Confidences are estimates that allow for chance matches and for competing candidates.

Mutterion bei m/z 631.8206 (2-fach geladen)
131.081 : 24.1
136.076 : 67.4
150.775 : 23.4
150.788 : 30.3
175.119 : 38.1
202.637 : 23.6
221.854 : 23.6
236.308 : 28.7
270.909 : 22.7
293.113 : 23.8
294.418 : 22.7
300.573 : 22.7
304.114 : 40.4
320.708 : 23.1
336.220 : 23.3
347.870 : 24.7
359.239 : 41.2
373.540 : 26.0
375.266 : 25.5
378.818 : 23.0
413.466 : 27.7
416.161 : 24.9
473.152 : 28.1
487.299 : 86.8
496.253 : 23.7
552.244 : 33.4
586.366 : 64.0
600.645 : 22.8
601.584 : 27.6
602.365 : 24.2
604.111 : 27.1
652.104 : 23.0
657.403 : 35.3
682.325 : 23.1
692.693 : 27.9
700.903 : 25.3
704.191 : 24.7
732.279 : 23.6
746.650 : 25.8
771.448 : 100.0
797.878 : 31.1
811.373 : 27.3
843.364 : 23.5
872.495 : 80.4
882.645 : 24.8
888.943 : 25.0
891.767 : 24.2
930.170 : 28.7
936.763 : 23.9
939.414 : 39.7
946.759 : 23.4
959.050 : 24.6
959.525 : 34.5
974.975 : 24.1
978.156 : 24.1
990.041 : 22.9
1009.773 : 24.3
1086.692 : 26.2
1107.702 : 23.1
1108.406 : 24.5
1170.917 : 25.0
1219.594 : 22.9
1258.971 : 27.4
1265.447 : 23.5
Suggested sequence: SDTSTNAVQALR
Reliability: almost certain, 99%
Modifications: none
Explained intensity: 27%
Bonds covered: 8 of 11
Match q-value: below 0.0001
Protein: Uncharacterized protein (CHLRE_17g718650v5, A0A2K3CQ53)
Taxon: Chlamydomonas reinhardtii
Order not shown by the fragments: S1-T3, A10-L11
Annotated peaks: 175.12 -> y1; 304.11 -> b3; 359.24 -> y3; 487.30 -> y4; 586.37 -> y5; 657.40 -> y6; 771.45 -> y7; 872.50 -> y8; 959.53 -> y9

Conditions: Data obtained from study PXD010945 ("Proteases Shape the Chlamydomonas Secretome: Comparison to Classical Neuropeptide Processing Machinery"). The sample originates from Chlamydomonas reinhardtii. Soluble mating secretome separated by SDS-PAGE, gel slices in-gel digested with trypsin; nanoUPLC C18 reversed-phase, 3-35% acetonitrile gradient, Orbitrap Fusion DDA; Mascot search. Proteins were subjected to digestion with trypsin. For these measurements the instrument was Orbitrap Fusion.